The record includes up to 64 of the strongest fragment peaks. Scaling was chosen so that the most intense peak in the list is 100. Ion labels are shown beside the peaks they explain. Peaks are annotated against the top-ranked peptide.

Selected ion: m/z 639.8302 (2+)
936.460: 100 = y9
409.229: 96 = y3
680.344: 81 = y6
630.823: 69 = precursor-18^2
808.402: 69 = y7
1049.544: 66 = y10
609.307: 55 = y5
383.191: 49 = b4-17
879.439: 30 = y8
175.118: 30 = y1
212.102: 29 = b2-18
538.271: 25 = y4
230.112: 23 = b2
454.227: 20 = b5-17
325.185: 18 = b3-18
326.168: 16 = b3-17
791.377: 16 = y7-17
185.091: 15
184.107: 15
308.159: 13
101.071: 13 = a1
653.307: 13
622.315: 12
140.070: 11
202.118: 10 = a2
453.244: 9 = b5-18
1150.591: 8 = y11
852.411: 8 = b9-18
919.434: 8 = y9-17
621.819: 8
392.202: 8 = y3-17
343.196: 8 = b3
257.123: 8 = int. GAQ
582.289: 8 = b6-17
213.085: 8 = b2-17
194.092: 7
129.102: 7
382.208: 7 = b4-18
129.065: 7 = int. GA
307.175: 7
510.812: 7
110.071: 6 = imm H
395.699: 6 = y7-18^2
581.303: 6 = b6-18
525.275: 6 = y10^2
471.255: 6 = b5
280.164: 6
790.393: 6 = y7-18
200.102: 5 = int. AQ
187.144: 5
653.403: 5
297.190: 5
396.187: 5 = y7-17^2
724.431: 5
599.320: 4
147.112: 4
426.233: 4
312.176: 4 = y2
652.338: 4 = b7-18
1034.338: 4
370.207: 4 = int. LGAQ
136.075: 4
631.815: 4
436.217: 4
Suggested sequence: QTLGAQAAEPHR
Chance of being right: 99%
Also possible: none found
Modified residues: none
Calculated monoisotopic mass: 1277.6476 Da
Intensity explained: 85%
Cleavages seen: 11 of 11
From protein: Energy-dependent translational throttle protein EttA (ettA, Q9KU31)
Position in protein: 536-547
Organism: Vibrio cholerae
Neutral mass: 1277.646 Da
Order not fixed by the main ion series: none

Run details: The sample derives from Vibrio cholerae O1 biovar El Tor str. N16961. Sample details: material: cell lysate immunoprecipitate; genotype: wild type with SPA-tagged vcdP over-expression plasmid; treatment: anti-FLAG pull-down; medium: LB; time: mid-log phase. Enzyme used for proteolysis: trypsin. Which instrument and fragmentation? Q Exactive Plus and HCD.